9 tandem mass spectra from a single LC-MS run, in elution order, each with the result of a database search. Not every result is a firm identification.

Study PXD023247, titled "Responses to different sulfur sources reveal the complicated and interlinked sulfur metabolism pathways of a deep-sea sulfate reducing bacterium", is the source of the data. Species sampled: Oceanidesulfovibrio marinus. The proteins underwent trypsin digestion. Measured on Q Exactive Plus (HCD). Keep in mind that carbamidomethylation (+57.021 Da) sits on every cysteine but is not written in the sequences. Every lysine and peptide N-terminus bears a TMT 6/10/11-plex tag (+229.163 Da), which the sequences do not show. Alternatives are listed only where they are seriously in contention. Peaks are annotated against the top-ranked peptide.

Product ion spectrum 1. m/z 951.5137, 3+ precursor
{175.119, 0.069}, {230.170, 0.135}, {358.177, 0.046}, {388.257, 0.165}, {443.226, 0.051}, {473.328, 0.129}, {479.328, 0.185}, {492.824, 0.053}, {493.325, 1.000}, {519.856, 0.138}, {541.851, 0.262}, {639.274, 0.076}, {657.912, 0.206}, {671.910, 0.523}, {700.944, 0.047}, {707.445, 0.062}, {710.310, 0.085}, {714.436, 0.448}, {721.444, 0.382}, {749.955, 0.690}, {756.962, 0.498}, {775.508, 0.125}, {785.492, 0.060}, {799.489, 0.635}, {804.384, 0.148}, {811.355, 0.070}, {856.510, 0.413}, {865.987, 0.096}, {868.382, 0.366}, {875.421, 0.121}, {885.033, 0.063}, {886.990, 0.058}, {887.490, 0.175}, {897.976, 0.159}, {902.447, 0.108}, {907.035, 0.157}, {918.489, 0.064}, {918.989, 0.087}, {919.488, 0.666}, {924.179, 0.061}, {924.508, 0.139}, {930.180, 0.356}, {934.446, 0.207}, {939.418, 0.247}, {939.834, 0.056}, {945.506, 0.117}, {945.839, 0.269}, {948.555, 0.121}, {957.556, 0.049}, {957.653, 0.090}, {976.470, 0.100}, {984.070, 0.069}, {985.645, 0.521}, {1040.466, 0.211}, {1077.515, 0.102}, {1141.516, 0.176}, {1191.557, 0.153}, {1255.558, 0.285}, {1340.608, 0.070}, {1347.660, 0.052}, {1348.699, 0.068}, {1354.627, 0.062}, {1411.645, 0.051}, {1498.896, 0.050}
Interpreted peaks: 175.119 y1+ +R, 639.274 y5+, 710.310 y6+ +A, 811.355 y7+ +T, 868.382 y8+ +G, 939.418 y9+ +A, 1040.466 y10+ +T, 1141.516 y11+ +T, 1255.558 y12+ +N, 1354.627 y13+ +V, 1411.645 y14+ +G, 934.446 y18++, 775.508 b3+ +STK, 388.257 b3++, 985.645 b5+ +PL, 493.325 b5++, 541.851 b6++ +P, 671.910 b8++ +PY, 721.444 b9++ +V, 1498.896 b10+ +G, 749.955 b10++, 799.489 b11++ +V, 856.510 b12++ +N, 907.035 b13++ +T, 957.556 b14++ +T, 804.384 y8-CH4SO+, 875.421 y9-CH4SO+, 976.470 y10-CH4SO+, 1077.515 y11-CH4SO+, 1191.557 y12-CH4SO+, 902.447 y18-CH4SO++, 948.555 b14-H2O++, 984.070 b15-H2O++, 957.653 a5+, 930.180 precursor-CH4SO+++, 945.506 precursor-H2O+++, 945.839 precursor-NH3+++, 358.177 PPY internal, 230.170 whole tag
Possible identities:
1) STKPLPPYVGVNTTAGTASEM[+15.9949]TR (prob. 75%)

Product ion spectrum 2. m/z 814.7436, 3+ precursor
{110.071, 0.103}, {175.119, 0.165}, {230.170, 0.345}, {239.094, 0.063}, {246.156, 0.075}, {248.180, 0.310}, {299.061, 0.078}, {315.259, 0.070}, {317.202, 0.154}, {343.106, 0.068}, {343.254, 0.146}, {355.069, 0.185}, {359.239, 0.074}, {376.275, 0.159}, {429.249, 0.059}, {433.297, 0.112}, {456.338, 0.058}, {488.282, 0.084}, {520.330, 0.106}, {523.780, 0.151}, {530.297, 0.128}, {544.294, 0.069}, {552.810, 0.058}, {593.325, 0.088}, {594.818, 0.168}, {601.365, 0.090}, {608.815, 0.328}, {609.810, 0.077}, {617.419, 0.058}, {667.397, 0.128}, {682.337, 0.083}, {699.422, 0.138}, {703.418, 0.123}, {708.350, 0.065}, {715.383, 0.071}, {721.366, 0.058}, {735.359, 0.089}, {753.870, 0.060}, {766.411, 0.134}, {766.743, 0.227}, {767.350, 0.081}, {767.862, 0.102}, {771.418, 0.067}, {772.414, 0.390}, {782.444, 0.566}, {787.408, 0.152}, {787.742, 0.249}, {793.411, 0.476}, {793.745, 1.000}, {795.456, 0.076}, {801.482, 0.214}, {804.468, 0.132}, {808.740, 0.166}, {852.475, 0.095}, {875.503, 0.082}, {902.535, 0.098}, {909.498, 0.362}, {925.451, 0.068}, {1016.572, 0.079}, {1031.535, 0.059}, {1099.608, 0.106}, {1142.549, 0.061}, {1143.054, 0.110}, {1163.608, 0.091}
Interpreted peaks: 376.275 y1+ +K, 433.297 y2+ +G, 520.330 y3+ +S, 667.397 y4+ +F, 795.456 y6+ +GA, 852.475 y7+ +G, 909.498 y8+ +G, 523.780 y9++ +H, 609.810 y11++ +GN[+0.9840], 343.254 b1+ +I, 456.338 b2+ +I, 699.422 b4+ +QD, 315.259 a1+, 793.411 precursor-CH4SO+++, 808.740 precursor-H2O+++, 110.071 imm. H, 230.170 whole tag, 793.745 precursor-CH4SO+++ isotope
Possible identities:
1) IIQDTYGGM[+15.9949]GN[+0.9840]HGGGAFSGK (prob. 95%)

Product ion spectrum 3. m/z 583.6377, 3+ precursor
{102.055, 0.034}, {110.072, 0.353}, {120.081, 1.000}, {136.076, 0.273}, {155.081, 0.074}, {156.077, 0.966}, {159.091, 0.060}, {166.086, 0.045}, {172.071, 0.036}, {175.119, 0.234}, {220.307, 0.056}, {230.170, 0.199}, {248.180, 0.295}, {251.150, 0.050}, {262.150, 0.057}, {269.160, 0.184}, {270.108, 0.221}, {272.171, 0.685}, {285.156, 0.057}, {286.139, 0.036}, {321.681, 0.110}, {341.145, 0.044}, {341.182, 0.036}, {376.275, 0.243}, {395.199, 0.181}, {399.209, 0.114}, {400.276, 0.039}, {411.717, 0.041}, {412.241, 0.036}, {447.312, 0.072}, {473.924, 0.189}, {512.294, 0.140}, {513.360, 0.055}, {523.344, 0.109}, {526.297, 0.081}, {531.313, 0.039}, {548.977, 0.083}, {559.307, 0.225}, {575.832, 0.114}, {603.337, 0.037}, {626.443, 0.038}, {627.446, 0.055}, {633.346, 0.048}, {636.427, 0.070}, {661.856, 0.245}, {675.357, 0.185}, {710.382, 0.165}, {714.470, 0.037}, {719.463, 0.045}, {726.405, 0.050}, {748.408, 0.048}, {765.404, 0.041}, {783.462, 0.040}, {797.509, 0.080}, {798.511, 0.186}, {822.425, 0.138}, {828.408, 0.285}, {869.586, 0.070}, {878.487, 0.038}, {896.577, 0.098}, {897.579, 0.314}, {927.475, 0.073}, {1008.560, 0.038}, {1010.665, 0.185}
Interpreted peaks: 175.119 y1+ +R, 262.150 y2+ +S, 399.209 y3+ +H, 512.294 y4+ +L, 675.357 y5+ +Y, 822.425 y6+ +F, 411.717 y6++, 412.241 b2+ +E[-18.0106]A, 559.307 b3+ +F, 828.408 b6+ +PGD, 927.475 b7+ +V, 531.313 a3+, 270.108 PGD internal, 110.072 imm. H, 120.081 imm. F, 136.076 imm. Y, 230.170 whole tag
Possible identities:
1) E[-18.0106]AFPGDVFYLHSR (prob. 85%)

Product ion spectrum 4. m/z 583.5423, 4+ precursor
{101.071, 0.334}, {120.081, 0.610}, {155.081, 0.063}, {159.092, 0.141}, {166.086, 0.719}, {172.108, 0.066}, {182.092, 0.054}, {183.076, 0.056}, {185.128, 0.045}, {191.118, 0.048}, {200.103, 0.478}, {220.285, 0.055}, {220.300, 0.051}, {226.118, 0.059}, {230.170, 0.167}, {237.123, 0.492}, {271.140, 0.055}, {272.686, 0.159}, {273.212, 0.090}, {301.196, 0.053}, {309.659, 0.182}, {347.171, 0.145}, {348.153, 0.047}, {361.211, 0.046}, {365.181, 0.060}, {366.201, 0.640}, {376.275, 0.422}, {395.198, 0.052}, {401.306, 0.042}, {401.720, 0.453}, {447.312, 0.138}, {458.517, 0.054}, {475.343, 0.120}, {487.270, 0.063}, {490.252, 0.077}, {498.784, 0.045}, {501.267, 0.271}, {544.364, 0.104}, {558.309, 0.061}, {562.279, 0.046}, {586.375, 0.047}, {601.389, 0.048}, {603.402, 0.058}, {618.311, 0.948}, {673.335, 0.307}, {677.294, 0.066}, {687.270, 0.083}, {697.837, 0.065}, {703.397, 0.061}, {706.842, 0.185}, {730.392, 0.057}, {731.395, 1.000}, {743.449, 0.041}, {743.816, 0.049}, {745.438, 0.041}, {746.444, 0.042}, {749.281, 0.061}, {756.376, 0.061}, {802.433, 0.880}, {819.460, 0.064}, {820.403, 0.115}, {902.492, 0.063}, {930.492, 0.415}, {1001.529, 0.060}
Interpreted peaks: 376.275 y1+ +K, 475.343 y2+ +V, 603.402 y3+ +Q, 706.842 y10++, 756.376 y11++ +V, 487.270 b3+ +EAG, 558.309 b4+ +A, 673.335 b5+ +D, 820.403 b6+ +F, 586.375 y3-NH3+, 697.837 y10-H2O++, 101.071 imm. Q, 120.081 imm. F, 230.170 whole tag
Possible identities:
1) EAGADFVGDEDLIEQVK with a calcium ion in place of two protons (+37.947 Da) (unlocalised) (prob. 90%)

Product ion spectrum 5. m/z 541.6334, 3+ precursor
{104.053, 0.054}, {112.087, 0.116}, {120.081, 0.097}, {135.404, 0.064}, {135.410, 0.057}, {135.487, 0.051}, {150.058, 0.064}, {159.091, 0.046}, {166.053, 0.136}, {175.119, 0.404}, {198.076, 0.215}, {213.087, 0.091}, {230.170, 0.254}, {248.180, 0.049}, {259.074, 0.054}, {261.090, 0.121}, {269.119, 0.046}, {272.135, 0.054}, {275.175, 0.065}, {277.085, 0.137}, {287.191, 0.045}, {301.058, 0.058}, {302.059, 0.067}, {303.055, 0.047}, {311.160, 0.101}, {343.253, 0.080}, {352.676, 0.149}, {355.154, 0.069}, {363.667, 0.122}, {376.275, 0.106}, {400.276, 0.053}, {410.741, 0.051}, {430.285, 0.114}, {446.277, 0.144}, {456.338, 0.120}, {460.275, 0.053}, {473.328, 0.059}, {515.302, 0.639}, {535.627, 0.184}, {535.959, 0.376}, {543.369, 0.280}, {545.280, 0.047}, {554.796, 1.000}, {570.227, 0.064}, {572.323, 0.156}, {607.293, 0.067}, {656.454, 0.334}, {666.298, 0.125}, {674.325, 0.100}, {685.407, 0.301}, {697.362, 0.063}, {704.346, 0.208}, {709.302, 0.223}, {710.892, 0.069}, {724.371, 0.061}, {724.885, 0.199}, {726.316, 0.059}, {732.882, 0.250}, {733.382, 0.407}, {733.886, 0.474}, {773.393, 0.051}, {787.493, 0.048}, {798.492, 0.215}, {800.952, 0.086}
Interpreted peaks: no assignments
Possible identities: not identified

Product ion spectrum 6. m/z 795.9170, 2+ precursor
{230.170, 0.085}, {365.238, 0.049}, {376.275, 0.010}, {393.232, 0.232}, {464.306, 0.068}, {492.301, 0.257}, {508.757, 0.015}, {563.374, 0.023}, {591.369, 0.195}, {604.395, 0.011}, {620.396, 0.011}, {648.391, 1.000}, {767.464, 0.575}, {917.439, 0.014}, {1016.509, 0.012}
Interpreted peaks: 917.439 b6+, 1016.509 b7+ +V, 230.170 whole tag
Possible identities:
1) NSEIDEVVLVGGM (prob. 60%)

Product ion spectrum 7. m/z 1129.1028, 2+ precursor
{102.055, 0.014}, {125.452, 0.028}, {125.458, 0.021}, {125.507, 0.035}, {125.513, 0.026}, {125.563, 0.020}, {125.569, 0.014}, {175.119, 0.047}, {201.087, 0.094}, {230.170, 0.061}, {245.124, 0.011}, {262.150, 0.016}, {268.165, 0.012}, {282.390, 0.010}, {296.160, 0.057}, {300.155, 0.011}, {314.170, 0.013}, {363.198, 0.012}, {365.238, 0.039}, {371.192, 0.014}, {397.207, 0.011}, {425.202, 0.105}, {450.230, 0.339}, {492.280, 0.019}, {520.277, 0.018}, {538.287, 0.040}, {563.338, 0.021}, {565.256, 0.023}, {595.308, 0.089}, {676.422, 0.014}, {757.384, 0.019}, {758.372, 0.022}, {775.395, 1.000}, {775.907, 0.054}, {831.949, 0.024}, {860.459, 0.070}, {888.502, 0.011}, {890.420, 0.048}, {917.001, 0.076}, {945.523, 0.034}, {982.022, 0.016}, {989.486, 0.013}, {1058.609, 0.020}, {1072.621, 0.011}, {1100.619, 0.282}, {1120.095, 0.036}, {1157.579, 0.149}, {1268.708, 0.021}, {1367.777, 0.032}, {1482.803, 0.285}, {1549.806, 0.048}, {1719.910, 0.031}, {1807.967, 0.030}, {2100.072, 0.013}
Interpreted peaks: 175.119 y1+ +R, 262.150 y2+ +S, 363.198 y3+ +T, 450.230 y4+ +S, 565.256 y5+ +D, 775.395 y7+ +PL, 890.420 y8+ +D, 989.486 y9+ +V, 1157.579 y11+ +PA, 1100.619 b8+, 1268.708 b10+ +PA, 1367.777 b11+ +V, 1482.803 b12+ +D, 1807.967 b15+ +PLD, 245.124 y2-NH3+, 757.384 y7-H2O+, 758.372 y7-NH3+, 1072.621 a8+, 1120.095 precursor-H2O++, 201.087 AE internal, 268.165 PAV internal, 296.160 IAE-H2O internal, 300.155 ELG internal, 314.170 IAE internal, 371.192 AELG internal, 102.055 imm. E, 230.170 whole tag
Possible identities:
1) Q[-17.0265]IAELGIYPAVDPLDSTSR (prob. 65%)

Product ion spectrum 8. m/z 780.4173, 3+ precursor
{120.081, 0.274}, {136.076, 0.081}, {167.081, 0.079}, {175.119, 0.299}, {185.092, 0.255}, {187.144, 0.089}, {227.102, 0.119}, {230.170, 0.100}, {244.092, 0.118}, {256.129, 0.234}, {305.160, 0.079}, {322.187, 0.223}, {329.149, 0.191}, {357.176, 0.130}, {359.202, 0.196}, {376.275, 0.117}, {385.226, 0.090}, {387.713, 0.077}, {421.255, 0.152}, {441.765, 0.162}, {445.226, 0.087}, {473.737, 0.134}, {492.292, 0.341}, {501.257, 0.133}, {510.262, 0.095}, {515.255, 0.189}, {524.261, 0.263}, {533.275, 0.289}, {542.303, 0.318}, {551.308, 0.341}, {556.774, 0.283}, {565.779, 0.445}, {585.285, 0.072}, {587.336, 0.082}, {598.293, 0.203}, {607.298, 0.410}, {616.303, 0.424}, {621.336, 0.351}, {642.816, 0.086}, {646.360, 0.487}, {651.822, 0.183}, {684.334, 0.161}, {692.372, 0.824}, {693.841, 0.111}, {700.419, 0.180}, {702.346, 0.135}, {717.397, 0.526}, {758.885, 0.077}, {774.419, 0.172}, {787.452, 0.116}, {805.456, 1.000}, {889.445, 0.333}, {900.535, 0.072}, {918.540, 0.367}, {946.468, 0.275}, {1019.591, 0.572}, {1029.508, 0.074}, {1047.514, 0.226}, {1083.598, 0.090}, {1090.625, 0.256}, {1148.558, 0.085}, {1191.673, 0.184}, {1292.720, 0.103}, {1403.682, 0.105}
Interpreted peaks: 175.119 y1+ +R, 322.187 y2+ +F, 421.255 y3+ +V, 492.292 y4+ +A, 621.336 y5+ +Q[+0.9840], 692.372 y6+ +A, 805.456 y7+ +L, 918.540 y8+ +I, 1019.591 y9+ +T, 1090.625 y10+ +A, 1191.673 y11+ +T, 1292.720 y12+ +T, 533.275 b3+ +TSD, 646.360 b4+ +I, 717.397 b5+ +A, 774.419 b6+ +G, 889.445 b7+ +D, 946.468 b8+ +G, 1047.514 b9+ +T, 1148.558 b10+ +T, 305.160 y2-NH3+, 587.336 y11-H2O++, 1029.508 b9-H2O+, 1403.682 b13-H2O+, 244.092 AGD internal, 357.176 DIAG internal, 120.081 imm. F, 230.170 whole tag
Possible identities:
1) TSDIAGDGTTTATILAQ[+0.9840]AVFR (prob. 99%)

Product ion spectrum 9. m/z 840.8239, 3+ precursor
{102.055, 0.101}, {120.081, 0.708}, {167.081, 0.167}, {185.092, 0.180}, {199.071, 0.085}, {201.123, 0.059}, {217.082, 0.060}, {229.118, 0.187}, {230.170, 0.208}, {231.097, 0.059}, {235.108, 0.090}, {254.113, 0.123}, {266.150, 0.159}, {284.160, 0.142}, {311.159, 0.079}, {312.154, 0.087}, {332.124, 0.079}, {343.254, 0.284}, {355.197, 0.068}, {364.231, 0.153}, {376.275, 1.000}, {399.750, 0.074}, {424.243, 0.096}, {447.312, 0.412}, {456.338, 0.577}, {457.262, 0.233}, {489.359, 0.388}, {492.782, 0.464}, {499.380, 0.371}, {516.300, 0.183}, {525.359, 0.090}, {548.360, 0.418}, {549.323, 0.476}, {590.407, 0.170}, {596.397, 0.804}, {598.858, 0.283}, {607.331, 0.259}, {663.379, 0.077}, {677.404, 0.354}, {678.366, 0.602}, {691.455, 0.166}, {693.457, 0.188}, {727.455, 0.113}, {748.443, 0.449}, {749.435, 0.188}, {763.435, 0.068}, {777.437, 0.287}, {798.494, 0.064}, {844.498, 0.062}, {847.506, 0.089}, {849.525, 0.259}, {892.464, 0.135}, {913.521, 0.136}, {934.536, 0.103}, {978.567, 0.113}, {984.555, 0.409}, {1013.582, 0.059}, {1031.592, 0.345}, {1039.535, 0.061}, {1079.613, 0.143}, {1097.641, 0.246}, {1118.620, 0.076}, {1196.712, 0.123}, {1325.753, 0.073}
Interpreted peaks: no assignments
Possible identities: not identified